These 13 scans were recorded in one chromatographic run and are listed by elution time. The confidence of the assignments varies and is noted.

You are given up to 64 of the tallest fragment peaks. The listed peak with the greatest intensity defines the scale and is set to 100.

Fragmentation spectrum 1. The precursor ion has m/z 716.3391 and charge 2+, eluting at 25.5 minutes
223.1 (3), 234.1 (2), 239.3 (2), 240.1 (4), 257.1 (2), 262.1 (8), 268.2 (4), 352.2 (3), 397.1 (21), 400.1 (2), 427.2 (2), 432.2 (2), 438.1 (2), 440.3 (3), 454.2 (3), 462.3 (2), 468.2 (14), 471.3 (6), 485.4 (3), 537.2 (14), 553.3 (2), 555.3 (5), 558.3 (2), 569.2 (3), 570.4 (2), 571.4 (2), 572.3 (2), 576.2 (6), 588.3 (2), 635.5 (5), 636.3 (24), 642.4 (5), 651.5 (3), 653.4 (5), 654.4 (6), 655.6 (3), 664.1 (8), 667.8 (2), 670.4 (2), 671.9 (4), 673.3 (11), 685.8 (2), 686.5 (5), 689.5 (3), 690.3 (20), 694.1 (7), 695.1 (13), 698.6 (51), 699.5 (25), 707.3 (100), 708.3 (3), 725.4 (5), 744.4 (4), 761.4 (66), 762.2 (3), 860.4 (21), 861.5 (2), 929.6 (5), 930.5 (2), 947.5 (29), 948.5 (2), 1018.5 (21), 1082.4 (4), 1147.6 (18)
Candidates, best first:
  [Carbamidomethyl]-QVEASVANNEADK: low, 40%
Precursor neutral mass: 1430.664 Da
Assigned peaks:
257.1	a2
262.1	y2
268.2	b2-NH3
397.1	b3-NH3
462.3	y4
468.2	b4-NH3
485.4	b4
555.3	b5-NH3
558.3	y5-H2O
576.2	y5
653.4	b6-H2O
654.4	b6-NH3
655.6	b6-NH3 isotope
673.3	y6-NH3
690.3	y6
707.3	precursor-H2O++
725.4	b7-NH3
744.4	y7-NH3
761.4	y7
762.2	y7 isotope
860.4	y8
861.5	y8 isotope
947.5	y9
948.5	y9 isotope
1018.5	y10
1082.4	b10-NH3
1147.6	y11

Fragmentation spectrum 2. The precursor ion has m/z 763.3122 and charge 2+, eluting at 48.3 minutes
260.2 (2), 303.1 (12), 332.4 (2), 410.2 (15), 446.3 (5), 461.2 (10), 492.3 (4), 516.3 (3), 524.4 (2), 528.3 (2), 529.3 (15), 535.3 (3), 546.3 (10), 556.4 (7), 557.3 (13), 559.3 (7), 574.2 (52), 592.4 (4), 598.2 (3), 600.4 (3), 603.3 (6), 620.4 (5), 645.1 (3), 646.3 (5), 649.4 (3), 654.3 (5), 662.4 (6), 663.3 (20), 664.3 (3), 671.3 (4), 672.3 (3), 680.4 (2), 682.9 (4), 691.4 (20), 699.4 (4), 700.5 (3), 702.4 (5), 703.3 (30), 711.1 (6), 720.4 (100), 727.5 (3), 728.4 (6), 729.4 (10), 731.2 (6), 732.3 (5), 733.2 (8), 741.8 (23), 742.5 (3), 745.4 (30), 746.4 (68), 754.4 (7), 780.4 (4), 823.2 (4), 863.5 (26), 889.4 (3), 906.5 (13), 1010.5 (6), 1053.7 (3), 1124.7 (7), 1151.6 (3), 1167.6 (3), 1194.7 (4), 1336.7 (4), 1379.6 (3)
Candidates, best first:
  [Carbamyl]-TGEANFC[Carbamidomethyl]PNC[Carbamidomethyl]GQK: high, 85%
Monoisotopic mass: 1524.6086 Da | Error: +0.8 ppm | Explained intensity: 23% | Precursor neutral mass: 1524.610 Da | Order not shown by the fragments: G2-A4, P8-N9, G11-Q12
Assigned peaks:
303.1	a3
332.4	y3
492.3	y4
516.3	b5
646.3	b6-NH3
663.3	b6
664.3	b6 isotope
691.4	y12++
703.3	y6
754.4	precursor-H2O++
863.5	y7
1010.5	y8
1124.7	y9
1379.6	b12

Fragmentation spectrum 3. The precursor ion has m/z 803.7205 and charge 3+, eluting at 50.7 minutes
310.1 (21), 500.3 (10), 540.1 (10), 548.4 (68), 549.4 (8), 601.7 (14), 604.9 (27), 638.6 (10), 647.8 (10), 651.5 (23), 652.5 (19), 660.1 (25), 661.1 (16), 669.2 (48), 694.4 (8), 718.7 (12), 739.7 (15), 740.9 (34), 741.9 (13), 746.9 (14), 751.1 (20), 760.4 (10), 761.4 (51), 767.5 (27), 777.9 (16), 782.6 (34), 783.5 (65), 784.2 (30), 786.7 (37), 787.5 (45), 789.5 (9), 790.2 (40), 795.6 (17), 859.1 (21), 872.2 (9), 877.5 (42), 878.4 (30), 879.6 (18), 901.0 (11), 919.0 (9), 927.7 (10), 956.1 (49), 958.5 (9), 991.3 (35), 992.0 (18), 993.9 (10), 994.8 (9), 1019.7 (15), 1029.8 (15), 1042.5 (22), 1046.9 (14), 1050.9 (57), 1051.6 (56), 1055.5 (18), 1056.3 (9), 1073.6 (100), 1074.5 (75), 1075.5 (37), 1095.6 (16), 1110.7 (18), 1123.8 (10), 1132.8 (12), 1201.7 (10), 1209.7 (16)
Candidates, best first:
  [Carbamyl]-EQQAGHTYHIKPVPEPEDYK: moderate, 80%
Precursor neutral mass: 2408.140 Da
Assigned peaks:
310.1	y2
500.3	b4
548.4	b9++
601.7	y10++
604.9	b10++
651.5	y5
660.1	b11-H2O++
669.2	b11++
694.4	b6
877.5	y7
878.4	y7 isotope
958.5	b8
991.3	y17++
1050.9	b18++
1055.5	y9-H2O or y18++
1073.6	y9
1074.5	y9 isotope
1095.6	b9
1201.7	y10

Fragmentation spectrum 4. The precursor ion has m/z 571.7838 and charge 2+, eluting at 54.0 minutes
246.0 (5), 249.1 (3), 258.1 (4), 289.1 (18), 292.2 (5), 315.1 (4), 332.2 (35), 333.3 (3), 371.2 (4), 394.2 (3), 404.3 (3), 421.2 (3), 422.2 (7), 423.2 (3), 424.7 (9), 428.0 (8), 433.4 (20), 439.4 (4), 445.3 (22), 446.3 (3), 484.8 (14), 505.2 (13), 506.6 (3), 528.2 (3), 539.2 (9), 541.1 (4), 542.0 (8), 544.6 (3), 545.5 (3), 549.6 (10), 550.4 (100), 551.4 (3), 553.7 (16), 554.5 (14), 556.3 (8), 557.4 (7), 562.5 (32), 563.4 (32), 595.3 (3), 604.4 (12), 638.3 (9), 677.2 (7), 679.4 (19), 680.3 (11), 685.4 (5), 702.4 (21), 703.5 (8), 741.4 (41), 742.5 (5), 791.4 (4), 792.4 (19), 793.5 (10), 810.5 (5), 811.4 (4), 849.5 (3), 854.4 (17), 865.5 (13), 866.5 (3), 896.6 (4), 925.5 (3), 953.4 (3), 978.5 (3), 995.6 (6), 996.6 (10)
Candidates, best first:
  [Carbamyl]-MNIHVTDAAK: moderate, 75%
Precursor neutral mass: 1141.553 Da
Assigned peaks:
289.1	b2 or y3
371.2	y7++
404.3	y4
484.8	y9++
505.2	y5
539.2	b4
562.5	precursor-H2O++
604.4	y6
638.3	b5
741.4	y7
742.5	y7 isotope
854.4	b7 or y8
925.5	b8
978.5	b9-H2O
996.6	b9

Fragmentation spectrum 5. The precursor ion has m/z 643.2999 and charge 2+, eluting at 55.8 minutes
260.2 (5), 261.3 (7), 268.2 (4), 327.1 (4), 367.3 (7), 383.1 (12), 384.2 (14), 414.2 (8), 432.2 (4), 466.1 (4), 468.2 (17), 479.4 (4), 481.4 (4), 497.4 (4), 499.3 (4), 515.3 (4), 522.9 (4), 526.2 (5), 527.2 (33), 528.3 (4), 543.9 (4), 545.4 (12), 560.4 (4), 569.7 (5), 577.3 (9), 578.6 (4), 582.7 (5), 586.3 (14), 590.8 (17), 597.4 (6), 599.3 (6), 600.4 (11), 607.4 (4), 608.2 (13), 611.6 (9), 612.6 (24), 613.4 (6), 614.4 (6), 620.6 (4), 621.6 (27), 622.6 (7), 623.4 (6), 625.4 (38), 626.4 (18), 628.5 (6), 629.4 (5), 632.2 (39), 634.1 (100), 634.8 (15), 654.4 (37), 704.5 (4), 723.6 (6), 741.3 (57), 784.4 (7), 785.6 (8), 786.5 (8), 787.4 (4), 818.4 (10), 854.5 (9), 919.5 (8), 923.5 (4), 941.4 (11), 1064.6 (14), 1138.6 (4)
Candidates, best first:
  [Carbamyl]-ATESISGETYGK: high, 90%
Monoisotopic mass: 1284.5834 Da | Error: +1.5 ppm | Explained intensity: 54% | Precursor neutral mass: 1284.585 Da | Order not shown by the fragments: T2-E3, Y10-K12
Assigned peaks:
327.1	b3-H2O
367.3	y3
414.2	b4-H2O
432.2	b4
468.2	y4
527.2	b5-H2O
528.3	b5-H2O isotope
545.4	b5
577.3	y11-H2O++
586.3	y11++
597.4	y5
614.4	b6-H2O
632.2	b6
634.1	precursor-H2O++
654.4	y6
741.3	y7
818.4	b8
854.5	y8
919.5	b9
923.5	y9-H2O
941.4	y9
1064.6	b10-H2O

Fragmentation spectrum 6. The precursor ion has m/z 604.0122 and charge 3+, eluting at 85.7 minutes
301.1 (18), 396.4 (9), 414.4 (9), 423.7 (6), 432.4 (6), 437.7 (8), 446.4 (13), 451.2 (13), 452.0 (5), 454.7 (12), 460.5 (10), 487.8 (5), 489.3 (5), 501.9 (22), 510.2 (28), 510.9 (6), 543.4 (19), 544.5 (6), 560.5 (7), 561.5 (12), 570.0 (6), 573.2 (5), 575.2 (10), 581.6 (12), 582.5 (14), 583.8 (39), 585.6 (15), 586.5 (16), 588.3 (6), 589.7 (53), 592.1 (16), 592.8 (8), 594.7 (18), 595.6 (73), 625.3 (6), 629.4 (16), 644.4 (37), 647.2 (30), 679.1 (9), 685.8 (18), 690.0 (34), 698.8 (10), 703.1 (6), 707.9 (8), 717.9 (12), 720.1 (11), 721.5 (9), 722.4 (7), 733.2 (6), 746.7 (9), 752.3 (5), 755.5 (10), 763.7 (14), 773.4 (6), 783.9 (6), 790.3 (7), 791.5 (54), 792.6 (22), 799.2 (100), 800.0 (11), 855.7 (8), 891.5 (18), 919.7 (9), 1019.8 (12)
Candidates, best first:
  LLSHVK[Carbamyl]GLQFTELPGK: high, 85%
Monoisotopic mass: 1809.0149 Da | Error: -0.1 ppm | Explained intensity: 34% | Precursor neutral mass: 1809.015 Da | Order not shown by the fragments: L1-H4, V5-K6, G7-L8, P14-K16
Assigned peaks:
301.1	y3
414.4	y4
446.4	b8++
451.2	b4
460.5	y8++
510.2	b9++
543.4	y5
544.5	y5 isotope
583.8	b10++
644.4	y6
690.0	b12-H2O++
698.8	b12++
721.5	b6
755.5	b13++
773.4	y7-H2O
791.5	y7
891.5	b8
1019.8	b9

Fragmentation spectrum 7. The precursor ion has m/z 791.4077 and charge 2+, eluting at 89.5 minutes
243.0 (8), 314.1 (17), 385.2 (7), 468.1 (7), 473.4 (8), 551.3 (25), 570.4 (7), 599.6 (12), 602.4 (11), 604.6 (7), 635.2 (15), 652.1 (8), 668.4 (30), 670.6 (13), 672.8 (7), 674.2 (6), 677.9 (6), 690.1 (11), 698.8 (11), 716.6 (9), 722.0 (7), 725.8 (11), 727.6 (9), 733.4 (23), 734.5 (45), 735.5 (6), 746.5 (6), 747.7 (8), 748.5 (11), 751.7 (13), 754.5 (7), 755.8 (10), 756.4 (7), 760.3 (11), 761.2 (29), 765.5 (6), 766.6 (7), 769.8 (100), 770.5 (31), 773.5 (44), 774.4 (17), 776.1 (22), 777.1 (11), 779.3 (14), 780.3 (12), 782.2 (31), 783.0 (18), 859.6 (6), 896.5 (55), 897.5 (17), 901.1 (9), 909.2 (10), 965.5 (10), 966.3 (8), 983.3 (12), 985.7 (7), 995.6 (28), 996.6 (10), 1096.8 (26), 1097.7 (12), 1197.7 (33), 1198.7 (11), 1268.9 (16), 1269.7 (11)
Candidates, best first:
  [Carbamyl]-AAGAATTVYMEVARK: high, 85%
Monoisotopic mass: 1580.7981 Da | Error: +1.8 ppm | Explained intensity: 41% | Precursor neutral mass: 1580.801 Da | Order not shown by the fragments: A2-G3, V12-K15
Assigned peaks:
243.0	b3
314.1	b4
385.2	b5
468.1	b6-H2O
473.4	y4
599.6	y10++
602.4	y5
668.4	b8-H2O
670.6	y12++
690.1	y13-H2O++
733.4	y6
734.5	y14++
782.2	precursor-H2O++
896.5	y7
897.5	y7 isotope
995.6	y8
996.6	y8 isotope
1096.8	y9
1097.7	y9 isotope
1197.7	y10
1198.7	y10 isotope

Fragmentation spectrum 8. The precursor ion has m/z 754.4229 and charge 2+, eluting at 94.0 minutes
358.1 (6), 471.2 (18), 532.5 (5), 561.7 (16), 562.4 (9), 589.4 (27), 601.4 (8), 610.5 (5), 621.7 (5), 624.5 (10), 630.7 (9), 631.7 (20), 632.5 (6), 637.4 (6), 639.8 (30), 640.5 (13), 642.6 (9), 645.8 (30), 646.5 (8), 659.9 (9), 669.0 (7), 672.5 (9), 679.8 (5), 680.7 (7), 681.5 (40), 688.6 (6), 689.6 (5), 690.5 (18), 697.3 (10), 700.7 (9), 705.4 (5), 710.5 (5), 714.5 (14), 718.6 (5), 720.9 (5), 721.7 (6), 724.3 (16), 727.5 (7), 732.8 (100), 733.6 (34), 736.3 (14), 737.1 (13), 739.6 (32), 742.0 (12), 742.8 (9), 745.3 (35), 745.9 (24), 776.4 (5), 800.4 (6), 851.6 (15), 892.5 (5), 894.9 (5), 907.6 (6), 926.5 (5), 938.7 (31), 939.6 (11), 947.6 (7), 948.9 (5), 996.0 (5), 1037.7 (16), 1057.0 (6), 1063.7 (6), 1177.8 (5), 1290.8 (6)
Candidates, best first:
  [Carbamyl]-ADQLVSHLRNIAK: high, 85%
Monoisotopic mass: 1506.8267 Da | Error: +3.0 ppm | Explained intensity: 29% | Precursor neutral mass: 1506.831 Da | Order not shown by the fragments: A1-Q3
Assigned peaks:
358.1	b3
471.2	b4
589.4	b10++
601.4	y5
681.5	b12++
714.5	y6
745.3	precursor-H2O++
776.4	b7-H2O
851.6	y7
907.6	b8
938.7	y8
939.6	y8 isotope
1037.7	y9
1063.7	b9
1177.8	b10
1290.8	b11

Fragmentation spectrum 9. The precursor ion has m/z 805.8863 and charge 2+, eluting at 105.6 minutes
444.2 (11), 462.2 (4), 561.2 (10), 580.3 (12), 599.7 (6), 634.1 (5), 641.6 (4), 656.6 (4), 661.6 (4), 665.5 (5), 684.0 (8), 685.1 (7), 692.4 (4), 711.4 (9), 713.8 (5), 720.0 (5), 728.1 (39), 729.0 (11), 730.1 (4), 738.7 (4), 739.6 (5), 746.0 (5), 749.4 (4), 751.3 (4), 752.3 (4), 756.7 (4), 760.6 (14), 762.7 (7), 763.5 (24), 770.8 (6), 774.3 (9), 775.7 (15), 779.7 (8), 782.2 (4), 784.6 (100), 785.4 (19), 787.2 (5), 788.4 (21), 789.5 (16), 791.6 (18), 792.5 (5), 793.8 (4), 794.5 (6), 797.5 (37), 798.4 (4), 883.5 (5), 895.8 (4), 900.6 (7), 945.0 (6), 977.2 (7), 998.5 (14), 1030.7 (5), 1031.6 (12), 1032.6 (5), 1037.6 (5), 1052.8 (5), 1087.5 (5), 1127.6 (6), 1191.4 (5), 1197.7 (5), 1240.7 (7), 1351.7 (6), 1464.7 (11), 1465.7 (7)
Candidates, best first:
  [Carbamyl]-ISGLC[Carbamidomethyl]GRLMC[Carbamidomethyl]C[Carbamidomethyl]LK: high, 85%
Monoisotopic mass: 1609.7561 Da | Error: +1.2 ppm | Explained intensity: 20% | Precursor neutral mass: 1609.758 Da | Order not shown by the fragments: S2-L4, G6-L8
Assigned peaks:
580.3	y4
711.4	y5
728.1	y12++
883.5	b8-NH3
900.6	b8
1031.6	b9
1032.6	b9 isotope
1037.6	y8
1197.7	y9
1351.7	b11
1464.7	b12
1465.7	b12 isotope

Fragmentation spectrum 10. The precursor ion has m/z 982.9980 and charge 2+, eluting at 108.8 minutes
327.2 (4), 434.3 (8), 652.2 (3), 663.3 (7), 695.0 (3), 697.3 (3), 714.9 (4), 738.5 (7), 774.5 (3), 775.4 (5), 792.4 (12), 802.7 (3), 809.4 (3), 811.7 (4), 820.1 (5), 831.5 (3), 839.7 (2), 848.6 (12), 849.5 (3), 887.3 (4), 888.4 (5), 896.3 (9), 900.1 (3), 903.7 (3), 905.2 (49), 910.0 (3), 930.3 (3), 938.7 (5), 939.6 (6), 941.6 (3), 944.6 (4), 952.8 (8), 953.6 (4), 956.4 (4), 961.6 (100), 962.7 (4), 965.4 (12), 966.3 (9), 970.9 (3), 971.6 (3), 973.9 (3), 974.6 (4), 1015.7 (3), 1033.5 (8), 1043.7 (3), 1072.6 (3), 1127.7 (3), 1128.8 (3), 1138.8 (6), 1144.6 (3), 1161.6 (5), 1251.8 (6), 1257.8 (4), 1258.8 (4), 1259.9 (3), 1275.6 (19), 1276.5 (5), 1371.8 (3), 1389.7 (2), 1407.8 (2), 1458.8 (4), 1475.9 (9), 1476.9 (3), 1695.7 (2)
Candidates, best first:
  [Carbamyl]-LLGYSINQQIENDRMK: high, 85%
Monoisotopic mass: 1963.9786 Da | Error: +1.5 ppm | Explained intensity: 41% | Precursor neutral mass: 1963.981 Da | Order not shown by the fragments: Q9-I10, N12-D13, R14-K16
Assigned peaks:
327.2	b3
434.3	y3
663.3	y5
695.0	y11++
738.5	y12++
774.5	y6-H2O
775.4	y6-NH3
792.4	y6
820.1	y13++
848.6	y14++
888.4	y7-NH3
905.2	y15++
1033.5	y8
1043.7	b9-NH3
1144.6	y9-NH3
1161.6	y9
1275.6	y10
1276.5	y10 isotope
1371.8	y11-NH3
1458.8	y12-NH3
1475.9	y12
1476.9	y12 isotope
1695.7	y14

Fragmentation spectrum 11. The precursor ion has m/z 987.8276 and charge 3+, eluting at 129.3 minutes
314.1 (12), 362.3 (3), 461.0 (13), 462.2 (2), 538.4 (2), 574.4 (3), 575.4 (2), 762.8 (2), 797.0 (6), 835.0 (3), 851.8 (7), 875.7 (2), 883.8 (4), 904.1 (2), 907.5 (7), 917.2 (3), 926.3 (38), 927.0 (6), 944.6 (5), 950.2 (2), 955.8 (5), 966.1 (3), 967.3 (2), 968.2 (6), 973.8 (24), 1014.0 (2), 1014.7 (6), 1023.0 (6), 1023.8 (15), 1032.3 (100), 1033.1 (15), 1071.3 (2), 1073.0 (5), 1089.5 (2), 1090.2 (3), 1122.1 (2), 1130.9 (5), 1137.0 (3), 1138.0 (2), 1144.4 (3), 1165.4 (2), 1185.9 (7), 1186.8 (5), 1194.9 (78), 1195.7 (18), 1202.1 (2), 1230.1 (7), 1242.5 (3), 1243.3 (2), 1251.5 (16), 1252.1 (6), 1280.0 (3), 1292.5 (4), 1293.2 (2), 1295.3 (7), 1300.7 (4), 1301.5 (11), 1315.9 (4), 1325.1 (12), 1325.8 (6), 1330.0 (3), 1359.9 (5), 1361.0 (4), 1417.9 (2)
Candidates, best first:
  [Carbamyl]-AGAAFLPIDPDTPEERIRYSLEDSGAK: very low, 35%
Precursor neutral mass: 2960.461 Da
Assigned peaks:
314.1	b4
362.3	y4
461.0	b5
462.2	b5 isotope
574.4	b6
875.7	y15++
926.3	y16++
1023.8	y18-NH3++
1032.3	y18++
1089.5	y19++
1194.9	y21++
1251.5	y22++
1300.7	b23++
1325.1	y23++

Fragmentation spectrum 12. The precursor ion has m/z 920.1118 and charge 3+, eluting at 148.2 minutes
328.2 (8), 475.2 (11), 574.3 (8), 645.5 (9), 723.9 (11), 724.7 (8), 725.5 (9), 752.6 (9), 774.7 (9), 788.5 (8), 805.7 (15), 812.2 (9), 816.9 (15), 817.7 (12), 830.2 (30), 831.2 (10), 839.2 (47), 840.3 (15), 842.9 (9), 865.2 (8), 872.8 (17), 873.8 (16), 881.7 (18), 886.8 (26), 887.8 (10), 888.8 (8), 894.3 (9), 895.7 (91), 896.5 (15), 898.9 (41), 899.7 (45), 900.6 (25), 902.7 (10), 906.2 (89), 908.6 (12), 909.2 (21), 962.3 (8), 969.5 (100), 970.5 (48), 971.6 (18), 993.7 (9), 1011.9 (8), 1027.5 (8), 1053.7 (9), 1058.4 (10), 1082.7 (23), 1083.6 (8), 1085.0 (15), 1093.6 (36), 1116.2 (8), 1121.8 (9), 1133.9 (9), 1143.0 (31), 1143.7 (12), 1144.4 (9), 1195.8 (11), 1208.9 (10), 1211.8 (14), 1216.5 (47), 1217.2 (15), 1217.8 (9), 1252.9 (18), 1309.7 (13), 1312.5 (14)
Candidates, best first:
  [Carbamyl]-GNLFVYVREMGHTELPFYQQRM: moderate, 80%
Precursor neutral mass: 2757.314 Da
Assigned peaks:
328.2	b3
475.2	b4
725.5	y5 or y11++
774.7	b13++
830.2	b14-H2O++
839.2	b14++
895.7	b15++
962.3	y15++
969.5	y7
970.5	y7 isotope
1011.9	y16++
1082.7	y8
1083.6	y8 isotope
1121.8	b9
1143.0	y18++
1211.8	y9
1216.5	y19++
1252.9	b10
1309.7	b11

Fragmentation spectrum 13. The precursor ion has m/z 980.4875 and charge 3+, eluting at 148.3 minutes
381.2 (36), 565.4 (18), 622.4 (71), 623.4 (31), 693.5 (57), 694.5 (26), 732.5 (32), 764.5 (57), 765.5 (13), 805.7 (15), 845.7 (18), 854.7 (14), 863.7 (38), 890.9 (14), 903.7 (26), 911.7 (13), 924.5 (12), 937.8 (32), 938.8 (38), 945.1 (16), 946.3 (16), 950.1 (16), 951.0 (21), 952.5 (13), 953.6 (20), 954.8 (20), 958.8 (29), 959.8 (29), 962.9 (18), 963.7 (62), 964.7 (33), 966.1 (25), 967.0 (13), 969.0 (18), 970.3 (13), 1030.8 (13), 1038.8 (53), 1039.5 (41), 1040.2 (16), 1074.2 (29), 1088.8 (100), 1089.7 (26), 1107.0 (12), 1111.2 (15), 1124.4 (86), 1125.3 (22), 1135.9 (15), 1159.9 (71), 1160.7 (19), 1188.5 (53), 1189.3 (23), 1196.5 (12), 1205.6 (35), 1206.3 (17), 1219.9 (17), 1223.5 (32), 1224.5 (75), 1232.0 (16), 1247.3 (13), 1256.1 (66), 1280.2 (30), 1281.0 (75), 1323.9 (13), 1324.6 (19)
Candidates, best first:
  [Carbamyl]-ESGITPDFTAGHSLGEYSALVAAGALSFK: very low, 25%
Precursor neutral mass: 2938.441 Da
Assigned peaks:
381.2	y3
565.4	y5
622.4	y6
623.4	y6 isotope
693.5	y7
694.5	y7 isotope
764.5	y8
765.5	y8 isotope
863.7	y9
903.7	b17++
966.1	y20-H2O++
1038.8	b20++
1088.8	b21++
1124.4	b22++
1159.9	b23++
1188.5	b24++
1223.5	b25++
1256.1	y25++
1280.2	b26++
1323.9	b27++

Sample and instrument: Sample origin: Bacillus subtilis subsp. subtilis str. 168. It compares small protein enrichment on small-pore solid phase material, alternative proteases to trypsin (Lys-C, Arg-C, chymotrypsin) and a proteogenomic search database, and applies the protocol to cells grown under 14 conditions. Sample details: strain: 168 trp+; material: cells; extract: Lys-C digest; method: LTQ Orbitrap Elite, CID. Proteins were cut into peptides with trypsin. Ions fragmented via CID. Fragment tolerance: 0.5 m/z.